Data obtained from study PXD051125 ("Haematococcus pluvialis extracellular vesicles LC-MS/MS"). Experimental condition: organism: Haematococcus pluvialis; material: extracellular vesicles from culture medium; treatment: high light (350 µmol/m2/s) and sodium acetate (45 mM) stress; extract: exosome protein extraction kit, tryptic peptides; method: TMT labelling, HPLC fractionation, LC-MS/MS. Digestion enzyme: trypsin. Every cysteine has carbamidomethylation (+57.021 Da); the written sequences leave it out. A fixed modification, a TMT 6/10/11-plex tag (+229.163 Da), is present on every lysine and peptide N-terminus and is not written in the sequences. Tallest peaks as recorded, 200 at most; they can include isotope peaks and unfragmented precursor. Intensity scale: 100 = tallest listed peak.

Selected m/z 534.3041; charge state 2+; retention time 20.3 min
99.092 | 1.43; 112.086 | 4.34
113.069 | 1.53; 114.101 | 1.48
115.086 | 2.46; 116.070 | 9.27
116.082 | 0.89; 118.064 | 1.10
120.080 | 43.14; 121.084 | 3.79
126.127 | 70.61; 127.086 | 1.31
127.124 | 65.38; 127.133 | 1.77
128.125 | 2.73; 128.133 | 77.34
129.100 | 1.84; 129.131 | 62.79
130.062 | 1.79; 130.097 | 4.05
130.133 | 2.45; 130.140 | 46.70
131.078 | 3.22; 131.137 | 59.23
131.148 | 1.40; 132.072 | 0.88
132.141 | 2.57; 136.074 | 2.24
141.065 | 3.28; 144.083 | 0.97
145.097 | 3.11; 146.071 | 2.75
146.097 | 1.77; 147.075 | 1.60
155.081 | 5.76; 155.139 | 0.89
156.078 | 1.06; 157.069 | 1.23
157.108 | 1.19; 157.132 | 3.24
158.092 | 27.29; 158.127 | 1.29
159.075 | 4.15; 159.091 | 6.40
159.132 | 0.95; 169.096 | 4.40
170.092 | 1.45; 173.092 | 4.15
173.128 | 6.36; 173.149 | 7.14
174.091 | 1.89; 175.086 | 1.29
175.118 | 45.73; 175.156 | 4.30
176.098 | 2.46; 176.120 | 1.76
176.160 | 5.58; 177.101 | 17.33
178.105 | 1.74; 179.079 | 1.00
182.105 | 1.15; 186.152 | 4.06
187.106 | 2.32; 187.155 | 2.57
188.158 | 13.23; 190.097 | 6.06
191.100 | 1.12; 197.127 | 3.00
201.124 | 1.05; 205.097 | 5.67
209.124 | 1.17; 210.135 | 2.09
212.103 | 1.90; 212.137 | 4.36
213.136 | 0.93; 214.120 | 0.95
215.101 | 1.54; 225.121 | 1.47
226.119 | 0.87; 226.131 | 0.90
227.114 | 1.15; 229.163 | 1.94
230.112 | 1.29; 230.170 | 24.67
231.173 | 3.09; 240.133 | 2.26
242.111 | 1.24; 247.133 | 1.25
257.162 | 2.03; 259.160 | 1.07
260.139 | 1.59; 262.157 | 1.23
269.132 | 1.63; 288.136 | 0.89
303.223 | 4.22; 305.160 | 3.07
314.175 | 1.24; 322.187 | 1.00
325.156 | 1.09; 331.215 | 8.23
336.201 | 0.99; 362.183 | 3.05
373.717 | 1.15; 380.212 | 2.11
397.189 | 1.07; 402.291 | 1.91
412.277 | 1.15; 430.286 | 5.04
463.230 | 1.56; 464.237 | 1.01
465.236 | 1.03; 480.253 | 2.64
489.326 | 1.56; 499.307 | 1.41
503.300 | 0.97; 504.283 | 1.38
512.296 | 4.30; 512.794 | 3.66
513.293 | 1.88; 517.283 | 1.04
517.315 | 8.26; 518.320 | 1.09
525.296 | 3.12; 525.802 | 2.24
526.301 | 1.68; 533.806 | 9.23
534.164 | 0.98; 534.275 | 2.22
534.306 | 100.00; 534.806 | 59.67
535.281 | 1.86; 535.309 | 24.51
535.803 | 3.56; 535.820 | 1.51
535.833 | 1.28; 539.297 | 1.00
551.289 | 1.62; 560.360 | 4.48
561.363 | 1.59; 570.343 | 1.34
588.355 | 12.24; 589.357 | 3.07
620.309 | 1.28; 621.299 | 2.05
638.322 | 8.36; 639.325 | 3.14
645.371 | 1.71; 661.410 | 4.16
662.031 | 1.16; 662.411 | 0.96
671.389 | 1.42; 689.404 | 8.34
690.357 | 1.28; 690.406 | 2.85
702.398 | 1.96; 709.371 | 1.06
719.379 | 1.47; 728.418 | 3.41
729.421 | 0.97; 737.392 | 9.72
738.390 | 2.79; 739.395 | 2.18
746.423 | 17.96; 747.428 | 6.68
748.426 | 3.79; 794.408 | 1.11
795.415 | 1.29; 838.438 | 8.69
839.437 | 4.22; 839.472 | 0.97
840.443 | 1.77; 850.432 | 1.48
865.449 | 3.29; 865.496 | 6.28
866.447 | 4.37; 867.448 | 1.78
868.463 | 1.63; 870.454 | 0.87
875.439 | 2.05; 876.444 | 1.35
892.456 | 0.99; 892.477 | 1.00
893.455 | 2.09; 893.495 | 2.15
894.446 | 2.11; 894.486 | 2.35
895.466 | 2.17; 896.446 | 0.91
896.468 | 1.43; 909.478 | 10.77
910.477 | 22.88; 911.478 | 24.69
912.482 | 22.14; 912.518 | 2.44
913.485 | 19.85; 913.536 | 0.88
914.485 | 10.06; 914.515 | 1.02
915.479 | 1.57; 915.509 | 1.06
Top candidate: TVSATGFR
Posterior probability: 99%
PTMs: only the fixed ones
Chemical formula: C44[13C]4H79N12[15N]O14
Monoisotopic mass: 1066.5974 Da
Share of listed intensity explained: 72%
Bonds covered: 7 of 7
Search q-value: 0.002
Specificity: one end was not made by the enzyme
Labelled peaks: immonium R-NH3 = 112.086, immonium F = 120.080, immonium F 13C = 121.084, reporter ion = 126.127, reporter ion = 127.124, reporter ion = 127.133, reporter ion = 128.125, reporter ion = 128.133, reporter ion = 129.131, reporter ion = 130.133, reporter ion = 130.140, reporter ion = 131.137, reporter ion = 131.148, reporter ion 13C = 132.141, int SA-H2O = 141.065, int AT-CO = 145.097, int AT-H2O = 155.081, y1-H2O = 157.108, y1-NH3 = 158.092, int SA = 159.075, int VS-H2O = 169.096, int AT = 173.092, y1 = 175.118, y1 13C = 176.120, int GF-CO = 177.101, int GF-CO 13C = 178.105, int VS = 187.106, int GF = 205.097, int ATG-H2O = 212.103, int ATG = 230.112, tag ion = 230.170, tag ion 13C = 231.173, a1 = 303.223, y2-NH3 = 305.160, y2 = 322.187, b1 = 331.215, y3-NH3 = 362.183, a2 = 402.291, b2-H2O = 412.277, b2 = 430.286, y4-NH3 = 463.230, y4-NH3 13C = 464.237, y4 = 480.253, a3 = 489.326, b3-H2O = 499.307, b3 = 517.315, b3 13C = 518.320, parent-H2O++ = 525.296, parent-H2O++ 13C = 525.802, parent-H2O++ 13C2 = 526.301, parent++ = 534.306, parent++ 13C = 534.806, parent++ 13C2 = 535.309, y5 = 551.289, a4 = 560.360, a4 13C = 561.363, b4-H2O = 570.343, b4 = 588.355, b4 13C = 589.357, y6-H2O = 620.309, y6-NH3 = 621.299, y6 = 638.322, y6 13C = 639.325, a5 = 661.410, a5 13C = 662.411, b5-H2O = 671.389, b5 = 689.404, b5 13C = 690.406, y7-H2O = 719.379, b6-H2O = 728.418, b6-H2O 13C = 729.421, y7 = 737.392, y7 13C = 738.390, y7 13C2 = 739.395, b6 = 746.423, b6 13C = 747.428, b6 13C2 = 748.426, a7 = 865.496, b7 = 893.495